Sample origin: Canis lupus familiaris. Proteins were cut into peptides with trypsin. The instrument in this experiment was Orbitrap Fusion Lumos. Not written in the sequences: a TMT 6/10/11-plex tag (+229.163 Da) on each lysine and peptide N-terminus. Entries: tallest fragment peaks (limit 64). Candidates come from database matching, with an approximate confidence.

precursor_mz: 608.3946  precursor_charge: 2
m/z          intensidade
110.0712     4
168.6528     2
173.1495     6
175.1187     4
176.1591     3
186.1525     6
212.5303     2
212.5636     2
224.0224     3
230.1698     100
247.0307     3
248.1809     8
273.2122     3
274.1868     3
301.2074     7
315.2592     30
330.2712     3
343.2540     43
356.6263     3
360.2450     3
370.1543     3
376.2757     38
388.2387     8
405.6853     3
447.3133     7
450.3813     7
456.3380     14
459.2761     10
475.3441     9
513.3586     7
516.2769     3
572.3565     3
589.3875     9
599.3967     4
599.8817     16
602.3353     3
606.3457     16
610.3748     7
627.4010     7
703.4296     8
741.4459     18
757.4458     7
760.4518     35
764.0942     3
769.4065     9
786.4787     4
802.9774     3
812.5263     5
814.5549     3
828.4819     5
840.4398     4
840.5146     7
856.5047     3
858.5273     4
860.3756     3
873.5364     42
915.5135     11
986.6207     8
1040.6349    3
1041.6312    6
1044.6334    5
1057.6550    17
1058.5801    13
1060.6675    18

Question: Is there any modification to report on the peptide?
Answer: Nope.

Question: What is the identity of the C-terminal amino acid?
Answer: It is lysine (K).

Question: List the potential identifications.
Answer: IIGNNVK
Confidence: confident, 99%

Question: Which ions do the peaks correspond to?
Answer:
230.1698: cleaved tag
315.2592: a1
343.2540: b1
376.2757: y1
456.3380: b2
475.3441: y2
513.3586: b3
572.3565: y3-NH3
589.3875: y3
599.8817: precursor-NH3++
610.3748: b4-NH3
627.4010: b4
703.4296: y4
741.4459: b5
760.4518: y5
840.5146: b6
856.5047: y6-NH3
873.5364: y6

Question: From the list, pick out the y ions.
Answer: y1, y2, y3, y4, y5 and y6.

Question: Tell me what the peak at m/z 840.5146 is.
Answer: mz=840.5146; ion=b6; description=the first 6 residues (IIGNNV), charge 1+